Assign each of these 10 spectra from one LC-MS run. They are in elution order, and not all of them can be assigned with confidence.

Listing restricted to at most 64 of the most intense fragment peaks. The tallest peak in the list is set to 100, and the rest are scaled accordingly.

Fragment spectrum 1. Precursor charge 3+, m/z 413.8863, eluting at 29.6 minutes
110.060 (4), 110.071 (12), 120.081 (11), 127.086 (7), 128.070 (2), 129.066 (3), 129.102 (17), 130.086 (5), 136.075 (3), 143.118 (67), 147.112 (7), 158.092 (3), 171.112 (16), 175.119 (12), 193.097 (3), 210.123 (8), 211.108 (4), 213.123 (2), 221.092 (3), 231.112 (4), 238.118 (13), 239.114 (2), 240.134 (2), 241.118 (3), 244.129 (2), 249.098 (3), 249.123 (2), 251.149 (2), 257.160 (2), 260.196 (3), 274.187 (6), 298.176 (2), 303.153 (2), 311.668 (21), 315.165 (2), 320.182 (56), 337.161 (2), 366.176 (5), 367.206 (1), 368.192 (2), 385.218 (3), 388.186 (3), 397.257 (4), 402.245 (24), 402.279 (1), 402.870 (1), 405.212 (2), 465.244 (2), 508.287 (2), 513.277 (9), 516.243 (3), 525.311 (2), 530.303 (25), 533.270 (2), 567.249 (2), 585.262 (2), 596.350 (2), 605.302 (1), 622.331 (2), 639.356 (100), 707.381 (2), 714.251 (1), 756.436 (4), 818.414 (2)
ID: KEFQQ[Ammonia-loss]AQHLK (long shot)
Observed mass: 1238.637 Da
Annotated peaks:
110.07,immonium H
120.08,immonium F
129.10,y1-H2O
130.09,y1-NH3
147.11,y1
240.13,b2-H2O
241.12,b2-NH3
260.20,y2
388.19,b3-NH3
397.26,y3
405.21,b3
508.29,y4-NH3
516.24,b4-NH3
525.31,y4
533.27,b4
596.35,y5
707.38,y6
818.41,y7-NH3

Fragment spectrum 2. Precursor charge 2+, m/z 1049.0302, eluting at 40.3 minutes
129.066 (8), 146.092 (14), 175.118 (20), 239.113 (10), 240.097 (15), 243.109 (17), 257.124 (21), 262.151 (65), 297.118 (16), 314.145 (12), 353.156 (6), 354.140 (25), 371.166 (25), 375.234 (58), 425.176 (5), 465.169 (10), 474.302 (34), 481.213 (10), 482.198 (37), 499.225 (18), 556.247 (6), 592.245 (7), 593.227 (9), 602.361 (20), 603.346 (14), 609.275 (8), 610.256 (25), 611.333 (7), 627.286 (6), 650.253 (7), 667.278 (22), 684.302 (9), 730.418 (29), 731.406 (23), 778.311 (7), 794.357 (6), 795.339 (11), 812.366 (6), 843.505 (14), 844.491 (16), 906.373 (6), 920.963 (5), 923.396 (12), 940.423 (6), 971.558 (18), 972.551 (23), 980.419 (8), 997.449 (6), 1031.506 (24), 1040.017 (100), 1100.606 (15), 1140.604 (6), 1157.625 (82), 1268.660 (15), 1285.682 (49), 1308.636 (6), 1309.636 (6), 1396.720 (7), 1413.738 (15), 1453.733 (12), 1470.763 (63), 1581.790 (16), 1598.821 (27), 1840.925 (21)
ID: QQGGQQGQQGQ[Deamidated]QLQQVISR (long shot); else QQGGQQGQQGQQ[Deamidated]LQQVISR (long shot); else QQGGQQGQQGQQLQ[Deamidated]QVISR (long shot); else QQGGQQGQQGQQLQQ[Deamidated]VISR (long shot)
These differ only in where the modification sits.
Observed mass: 2096.046 Da
Annotated peaks under the best match:
175.12,y1
239.11,b2-H2O
240.10,b2-NH3
243.11,int(QGG)
257.12,b2
262.15,y2
297.12,b3-NH3
314.15,b3
353.16,b4-H2O
354.14,b4-NH3
371.17,b4
375.23,y3
474.30,y4
481.21,b5-H2O
482.20,b5-NH3
499.23,b5
602.36,y5
609.28,b6-H2O
610.26,b6-NH3
627.29,b6
667.28,b7-NH3
684.30,b7
730.42,y6
794.36,b8-H2O
795.34,b8-NH3
812.37,b8
843.51,y7
920.96,y17++
923.40,b9-NH3
940.42,b9
971.56,y8
980.42,b10-NH3
997.45,b10
1040.02,precursor-H2O++
1100.61,y9
1140.60,y10-NH3
1157.63,y10
1268.66,y11-NH3
1285.68,y11
1396.72,y12-NH3
1413.74,y12
1453.73,y13-NH3
1470.76,y13
1581.79,y14-NH3
1598.82,y14
1840.93,y17

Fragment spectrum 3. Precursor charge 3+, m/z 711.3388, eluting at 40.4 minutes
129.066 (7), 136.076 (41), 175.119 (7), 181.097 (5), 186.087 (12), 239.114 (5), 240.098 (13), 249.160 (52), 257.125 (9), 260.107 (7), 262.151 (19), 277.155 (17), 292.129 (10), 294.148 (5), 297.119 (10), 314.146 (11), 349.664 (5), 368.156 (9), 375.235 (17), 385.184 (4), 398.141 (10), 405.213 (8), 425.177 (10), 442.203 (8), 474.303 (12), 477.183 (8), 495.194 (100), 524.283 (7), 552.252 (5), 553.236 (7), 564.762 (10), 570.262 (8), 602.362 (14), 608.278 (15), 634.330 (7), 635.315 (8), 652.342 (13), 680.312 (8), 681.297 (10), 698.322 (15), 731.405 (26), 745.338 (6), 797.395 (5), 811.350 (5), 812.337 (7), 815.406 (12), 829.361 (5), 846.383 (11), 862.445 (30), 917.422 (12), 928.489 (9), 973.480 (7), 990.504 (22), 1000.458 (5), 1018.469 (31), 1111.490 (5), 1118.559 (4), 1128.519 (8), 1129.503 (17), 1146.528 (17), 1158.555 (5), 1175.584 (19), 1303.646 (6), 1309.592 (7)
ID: QQQGQQMQGQQMQ[Deamidated]QVISR (near certain)
Chemical formula: C84H142N30O31S2 | Calculated mass: 2130.9899 Da | Explained intensity: 40% | Observed mass: 2130.995 Da
Annotated peaks:
175.12,y1
239.11,b2-H2O
240.10,b2-NH3
257.13,b2
262.15,y2
314.15,int(QQG)
368.16,b3-NH3
375.24,y3
385.18,b3
425.18,b4-NH3
442.20,b4
474.30,y4
552.25,b5-H2O
553.24,b5-NH3
570.26,b5
602.36,y5
680.31,b6-H2O
681.30,b6-NH3
698.32,b6
731.41,y6
811.35,b7-H2O
812.34,b7-NH3
829.36,b7
862.45,y7
973.48,y8-NH3
990.50,y8
1118.56,y9
1158.56,y10-NH3
1175.58,y10
1303.65,y11

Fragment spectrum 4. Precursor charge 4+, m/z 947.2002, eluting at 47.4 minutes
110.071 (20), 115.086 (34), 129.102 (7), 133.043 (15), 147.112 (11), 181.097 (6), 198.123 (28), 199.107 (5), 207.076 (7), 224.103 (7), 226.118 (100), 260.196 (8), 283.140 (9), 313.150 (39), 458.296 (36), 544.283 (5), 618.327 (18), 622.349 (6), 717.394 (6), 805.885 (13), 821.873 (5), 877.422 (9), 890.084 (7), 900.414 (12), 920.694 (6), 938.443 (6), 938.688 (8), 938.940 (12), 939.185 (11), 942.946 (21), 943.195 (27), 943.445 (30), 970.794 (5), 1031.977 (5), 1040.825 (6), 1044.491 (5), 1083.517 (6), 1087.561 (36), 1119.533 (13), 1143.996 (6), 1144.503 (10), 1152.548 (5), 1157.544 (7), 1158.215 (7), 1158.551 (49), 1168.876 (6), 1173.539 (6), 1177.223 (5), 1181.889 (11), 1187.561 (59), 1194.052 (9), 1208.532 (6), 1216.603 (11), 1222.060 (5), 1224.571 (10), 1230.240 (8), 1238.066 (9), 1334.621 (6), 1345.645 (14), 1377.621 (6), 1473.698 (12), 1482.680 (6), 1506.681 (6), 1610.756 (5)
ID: PQSPQQRPPLLQQ[Deamidated]C[Carbamidomethyl]C[Carbamidomethyl]NELHQEEPLC[Carbamidomethyl]VC[Carbamidomethyl]PTLK (long shot); else PQSPQQRPPLLQQC[Carbamidomethyl]C[Carbamidomethyl]N[Deamidated]ELHQEEPLC[Carbamidomethyl]VC[Carbamidomethyl]PTLK (long shot); else PQSPQ[Deamidated]QRPPLLQQC[Carbamidomethyl]C[Carbamidomethyl]NELHQEEPLC[Carbamidomethyl]VC[Carbamidomethyl]PTLK (long shot); else PQSPQQ[Deamidated]RPPLLQQC[Carbamidomethyl]C[Carbamidomethyl]NELHQEEPLC[Carbamidomethyl]VC[Carbamidomethyl]PTLK (long shot)
These differ only in where the modification sits.
Observed mass: 3784.772 Da
Annotated peaks under the best match:
110.07,immonium H
129.10,y1-H2O
133.04,immonium C(cam)
147.11,y1
181.10,int(PT-H2O)
198.12,a2
199.11,int(PT)
226.12,b2
260.20,y2
313.15,b3
458.30,y4
544.28,y9++
618.33,y5
717.39,y6
805.89,y13++
877.42,y7
900.41,b22+++
942.95,precursor-NH3++++
943.20,precursor-NH3++++ isotope
943.45,precursor-NH3++++ 2nd isotope
1031.98,b17++
1040.83,y25+++
1083.52,y26+++
1087.56,y9
1144.00,y18++
1144.50,y18++ isotope
1158.55,y28+++
1187.56,y29+++
1216.60,y10
1230.24,y30+++
1345.65,y11
1473.70,y12
1482.68,y24++
1610.76,y13

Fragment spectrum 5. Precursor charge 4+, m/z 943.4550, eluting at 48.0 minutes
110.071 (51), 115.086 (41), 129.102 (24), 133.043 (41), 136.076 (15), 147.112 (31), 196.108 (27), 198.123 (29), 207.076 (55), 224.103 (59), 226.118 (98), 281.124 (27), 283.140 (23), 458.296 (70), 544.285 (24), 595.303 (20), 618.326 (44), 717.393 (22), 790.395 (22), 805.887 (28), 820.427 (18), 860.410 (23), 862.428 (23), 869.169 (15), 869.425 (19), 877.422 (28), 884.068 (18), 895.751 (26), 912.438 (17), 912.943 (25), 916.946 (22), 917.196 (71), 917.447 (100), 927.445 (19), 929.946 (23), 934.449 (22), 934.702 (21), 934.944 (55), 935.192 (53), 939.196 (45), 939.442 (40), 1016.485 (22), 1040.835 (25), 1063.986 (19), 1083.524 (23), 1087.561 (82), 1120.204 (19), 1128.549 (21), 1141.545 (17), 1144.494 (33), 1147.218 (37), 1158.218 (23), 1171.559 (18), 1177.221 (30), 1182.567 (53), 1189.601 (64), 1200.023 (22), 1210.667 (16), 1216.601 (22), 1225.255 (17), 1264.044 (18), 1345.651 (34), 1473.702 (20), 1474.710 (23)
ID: PQGP[Oxidation]QQRPPLLQQC[Carbamidomethyl]C[Carbamidomethyl]NELHQEEPLC[Carbamidomethyl]VC[Carbamidomethyl]PTLK (long shot); else PQGPQQRP[Oxidation]PLLQQC[Carbamidomethyl]C[Carbamidomethyl]NELHQEEPLC[Carbamidomethyl]VC[Carbamidomethyl]PTLK (long shot); else PQGPQQRPP[Oxidation]LLQQC[Carbamidomethyl]C[Carbamidomethyl]NELHQEEPLC[Carbamidomethyl]VC[Carbamidomethyl]PTLK (long shot)
These differ only in where the modification sits.
Observed mass: 3769.791 Da
Annotated peaks under the best match:
110.07,immonium H
129.10,y1-H2O
133.04,immonium C(cam)
147.11,y1
198.12,a2
226.12,b2
283.14,b3
458.30,y4
544.29,y9++
618.33,y5
717.39,y6
790.40,b7-H2O
805.89,y13++
862.43,y14++
877.42,y7
939.20,precursor-NH3++++
939.44,precursor-NH3++++ isotope
1063.99,y17++
1087.56,y9
1182.57,y29+++
1210.67,b11-H2O
1216.60,y10
1225.26,y30+++
1345.65,y11
1473.70,y12
1474.71,y12 isotope

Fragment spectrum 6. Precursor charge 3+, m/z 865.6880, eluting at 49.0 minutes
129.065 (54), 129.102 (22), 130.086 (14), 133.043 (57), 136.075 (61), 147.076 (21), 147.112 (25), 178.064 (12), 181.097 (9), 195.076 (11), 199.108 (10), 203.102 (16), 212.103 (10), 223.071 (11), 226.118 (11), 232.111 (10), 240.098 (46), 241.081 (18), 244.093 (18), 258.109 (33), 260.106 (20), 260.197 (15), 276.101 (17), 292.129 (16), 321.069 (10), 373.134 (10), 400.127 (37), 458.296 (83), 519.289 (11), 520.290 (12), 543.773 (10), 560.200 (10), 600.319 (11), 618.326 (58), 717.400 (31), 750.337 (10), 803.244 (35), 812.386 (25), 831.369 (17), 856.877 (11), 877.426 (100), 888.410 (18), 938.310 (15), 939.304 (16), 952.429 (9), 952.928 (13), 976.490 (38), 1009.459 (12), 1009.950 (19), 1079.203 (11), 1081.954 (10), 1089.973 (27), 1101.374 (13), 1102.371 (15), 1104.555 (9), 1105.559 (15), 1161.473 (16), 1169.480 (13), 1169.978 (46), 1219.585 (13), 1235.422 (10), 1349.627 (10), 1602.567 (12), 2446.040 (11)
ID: EQC[Carbamidomethyl]C[Carbamidomethyl]NELYQEDQVC[Carbamidomethyl]VC[Carbamidomethyl]PTLK + a sodium ion in place of a proton (+21.982 Da) (site open) (very likely)
Observed mass: 2594.042 Da
Annotated peaks:
129.10,y1-H2O
130.09,y1-NH3
133.04,immonium C(cam)
136.08,immonium Y
147.11,y1
181.10,int(PT-H2O)
199.11,int(PT)
232.11,int(VC[Carbamidomethyl]-CO)
240.10,b2-H2O
241.08,b2-NH3
244.09,int(DQ)
258.11,b2
260.11,int(VC[Carbamidomethyl])
260.20,y2
292.13,int(YQ)
321.07,int(C[Carbamidomethyl]C[Carbamidomethyl])
373.13,int(QED)
400.13,b3-H2O
458.30,y4
543.77,y9-H2O++
600.32,y5-H2O
618.33,y5
717.40,y6
877.43,y7
938.31,b7-H2O
939.30,b7-NH3
952.43,y15++
952.93,y15++ isotope
976.49,y8
1009.46,y16++
1101.37,b8-H2O
1102.37,b8-NH3
1104.56,y9
1169.48,y18++
1219.59,y10

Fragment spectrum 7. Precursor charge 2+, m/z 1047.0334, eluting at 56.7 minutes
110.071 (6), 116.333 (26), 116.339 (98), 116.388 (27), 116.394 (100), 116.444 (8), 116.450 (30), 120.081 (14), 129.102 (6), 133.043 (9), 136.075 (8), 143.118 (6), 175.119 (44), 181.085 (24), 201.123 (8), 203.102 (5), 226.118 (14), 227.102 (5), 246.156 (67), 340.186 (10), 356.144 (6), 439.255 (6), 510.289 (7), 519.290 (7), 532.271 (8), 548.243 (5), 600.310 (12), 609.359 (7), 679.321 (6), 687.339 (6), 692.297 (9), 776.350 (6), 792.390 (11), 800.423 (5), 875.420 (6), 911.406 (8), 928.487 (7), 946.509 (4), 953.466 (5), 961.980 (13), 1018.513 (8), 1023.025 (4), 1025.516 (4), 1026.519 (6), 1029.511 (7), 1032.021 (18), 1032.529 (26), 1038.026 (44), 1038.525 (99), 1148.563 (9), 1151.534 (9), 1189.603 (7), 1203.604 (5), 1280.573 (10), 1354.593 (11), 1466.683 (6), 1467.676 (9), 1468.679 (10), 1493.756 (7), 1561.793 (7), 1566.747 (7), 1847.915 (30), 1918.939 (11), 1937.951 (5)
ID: GLPLEVISNGYQISPQEAR with a sodium ion in place of a proton (+21.982 Da) (unlocalised) (very likely)
Observed mass: 2092.052 Da
Annotated peaks:
136.08,immonium Y
143.12,a2
175.12,y1
246.16,y2
532.27,b5
600.31,y5
687.34,y6
800.42,y7
928.49,y8
953.47,y17-NH3++
961.98,y17++
1018.51,y18++
1038.03,precursor-H2O++
1038.53,precursor-NH3++
1148.56,y10
1493.76,b14
1561.79,y14
1847.92,b17
1918.94,b18

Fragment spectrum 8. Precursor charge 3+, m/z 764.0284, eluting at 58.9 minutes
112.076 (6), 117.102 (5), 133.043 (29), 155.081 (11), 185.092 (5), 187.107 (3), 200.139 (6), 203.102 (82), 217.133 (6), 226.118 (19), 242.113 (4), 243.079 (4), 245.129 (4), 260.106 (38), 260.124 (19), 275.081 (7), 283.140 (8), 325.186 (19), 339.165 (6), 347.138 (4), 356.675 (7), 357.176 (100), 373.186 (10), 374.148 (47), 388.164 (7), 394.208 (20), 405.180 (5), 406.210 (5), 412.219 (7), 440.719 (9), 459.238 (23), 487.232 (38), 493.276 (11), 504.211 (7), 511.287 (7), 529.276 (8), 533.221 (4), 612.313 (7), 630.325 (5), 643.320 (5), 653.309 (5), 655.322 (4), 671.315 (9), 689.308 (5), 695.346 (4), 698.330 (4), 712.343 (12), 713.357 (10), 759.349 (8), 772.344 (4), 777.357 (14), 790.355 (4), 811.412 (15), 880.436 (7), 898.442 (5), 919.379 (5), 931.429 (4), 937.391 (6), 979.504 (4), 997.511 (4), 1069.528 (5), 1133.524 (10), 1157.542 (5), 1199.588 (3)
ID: VC[Carbamidomethyl]NIPQVSVC[Carbamidomethyl]PFQK[Formyl]TM[Oxidation]PGPS (very likely)
Chemical formula: C98H156N26O31S3 | Calculated mass: 2289.0592 Da | Explained intensity: 79% | Observed mass: 2289.063 Da
Annotated peaks:
133.04,immonium C(cam)
155.08,int(PG)
185.09,y2-H2O
187.11,int(VS)
203.10,y2
217.13,int(PF-CO)
226.12,int(PQ)
242.11,y3-H2O
245.13,int(PF)
260.11,b2
260.12,y3
275.08,int(C[Carbamidomethyl]N)
325.19,int(NIP)
339.17,y4-H2O
347.14,int(SVC[Carbamidomethyl])
357.18,y4
373.19,int(PFQ)
374.15,b3
388.16,int(C[Carbamidomethyl]NI)
405.18,int(K[Formyl]TM[Oxidation])
412.22,int(PQVS)
459.24,a4
487.23,b4
504.21,y5
511.29,int(PQVSV)
529.28,int(PFQK[Formyl])
630.33,int(PFQK[Formyl]T)
671.32,int(PQVSVC[Carbamidomethyl])
712.34,b6
777.36,int(PFQK[Formyl]TM[Oxidation])
811.41,b7
880.44,b8-H2O
898.44,b8
979.50,b9-H2O
997.51,b9
1069.53,y10-CH4SO
1133.52,y10
1157.54,b10

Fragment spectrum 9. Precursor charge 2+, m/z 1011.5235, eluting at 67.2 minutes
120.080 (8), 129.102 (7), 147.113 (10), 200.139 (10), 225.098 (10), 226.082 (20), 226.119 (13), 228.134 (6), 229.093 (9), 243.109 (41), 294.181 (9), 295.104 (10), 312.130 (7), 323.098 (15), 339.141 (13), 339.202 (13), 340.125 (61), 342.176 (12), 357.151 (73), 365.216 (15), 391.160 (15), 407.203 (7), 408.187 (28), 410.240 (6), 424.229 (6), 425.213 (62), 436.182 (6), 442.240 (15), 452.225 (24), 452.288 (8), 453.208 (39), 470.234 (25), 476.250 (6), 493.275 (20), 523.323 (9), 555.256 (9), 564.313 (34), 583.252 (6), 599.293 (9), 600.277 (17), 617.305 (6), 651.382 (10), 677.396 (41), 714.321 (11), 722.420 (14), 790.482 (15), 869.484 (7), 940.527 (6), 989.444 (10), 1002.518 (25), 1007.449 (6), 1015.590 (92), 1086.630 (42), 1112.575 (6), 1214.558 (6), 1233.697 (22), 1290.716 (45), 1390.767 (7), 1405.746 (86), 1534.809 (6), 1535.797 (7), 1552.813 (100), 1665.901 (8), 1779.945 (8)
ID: QNNIFN[Deamidated]GFAPQILAQAFK (near certain)
Chemical formula: C94H140N24O26 | Calculated mass: 2021.0371 Da | Explained intensity: 84% | Observed mass: 2021.032 Da
Annotated peaks:
120.08,immonium F
129.10,y1-H2O
147.11,y1
200.14,int(NI-CO)
225.10,b2-H2O
226.08,b2-NH3
226.12,int(PQ)
228.13,int(NI)
229.09,int(NN)
243.11,b2
294.18,y2
339.14,b3-H2O
339.20,int(PQI)
340.13,b3-NH3
342.18,int(NNI)
357.15,b3
365.22,y3
391.16,int(N[Deamidated]GFA)
410.24,int(APQI)
442.24,a4
452.23,b4-H2O
452.29,int(PQIL)
453.21,b4-NH3
470.23,b4
476.25,y4-NH3
493.28,y4
523.32,int(PQILA)
564.31,y5
599.29,b5-H2O
600.28,b5-NH3
617.31,b5
651.38,int(PQILAQ)
677.40,y6
714.32,b6-H2O
790.48,y7
989.44,b9-H2O
1002.52,precursor-H2O++
1007.45,b9
1015.59,y9
1086.63,y10
1214.56,b11-H2O
1233.70,y11
1290.72,y12
1405.75,y13
1535.80,y14-NH3
1552.81,y14
1665.90,y15
1779.95,y16

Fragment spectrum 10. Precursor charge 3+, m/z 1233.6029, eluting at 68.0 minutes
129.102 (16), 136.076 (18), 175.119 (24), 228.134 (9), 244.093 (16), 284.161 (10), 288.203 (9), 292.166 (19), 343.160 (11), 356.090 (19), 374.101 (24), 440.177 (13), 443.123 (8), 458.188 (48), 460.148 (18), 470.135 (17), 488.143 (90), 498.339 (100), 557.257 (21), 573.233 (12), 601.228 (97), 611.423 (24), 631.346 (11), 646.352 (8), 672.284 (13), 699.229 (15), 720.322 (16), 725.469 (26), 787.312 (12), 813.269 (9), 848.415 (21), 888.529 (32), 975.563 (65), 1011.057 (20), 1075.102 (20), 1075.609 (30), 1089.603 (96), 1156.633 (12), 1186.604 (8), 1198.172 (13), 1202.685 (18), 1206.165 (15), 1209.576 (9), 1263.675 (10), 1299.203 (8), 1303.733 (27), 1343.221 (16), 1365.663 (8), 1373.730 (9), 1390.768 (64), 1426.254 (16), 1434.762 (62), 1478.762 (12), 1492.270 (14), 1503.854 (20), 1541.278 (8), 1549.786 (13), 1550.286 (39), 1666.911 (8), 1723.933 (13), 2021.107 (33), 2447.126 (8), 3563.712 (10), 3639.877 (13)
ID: C[Pyro-carbamidomethyl]TENLDDPSSADVYKPSLGYISTLNSYNLPILR (likely)
Observed mass: 3697.787 Da
Annotated peaks:
136.08,immonium Y
175.12,y1
228.13,int(NL)
244.09,int(EN)
288.20,y2
292.17,int(YK)
343.16,int(NLD)
356.09,b3-H2O
374.10,b3
458.19,int(NLDD)
460.15,a4
470.14,b4-H2O
488.14,b4
498.34,y4
557.26,int(PSSADV)
573.23,a5
601.23,b5
611.42,y5
631.35,int(PSLGYI)
699.23,b6-NH3
725.47,y6
813.27,b7-H2O
888.53,y7
975.56,y8
1011.06,y18++
1075.10,y19++
1075.61,y19++ isotope
1089.60,y9
1156.63,y20++
1202.69,y10
1206.17,y21++
1263.68,y22++
1299.20,y23++
1303.73,y11
1373.73,y12-NH3
1390.77,y12
1426.25,y26-NH3++
1434.76,y26++
1492.27,y27++
1503.85,y13
1541.28,y28-NH3++
1549.79,y28++
1550.29,y28++ isotope
1666.91,y14
1723.93,y15
2021.11,y18

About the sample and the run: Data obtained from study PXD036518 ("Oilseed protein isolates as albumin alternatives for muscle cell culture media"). Sample conditions: organism: Brassica napus; material: rapeseed protein isolate; extract: alkaline extraction, acid precipitation, soluble at pH 7.2, ultrafiltration 3 kDa. The proteins had been digested by trypsin. The measurements used Orbitrap Exploris 480 as the mass spectrometer and HCD for fragmentation.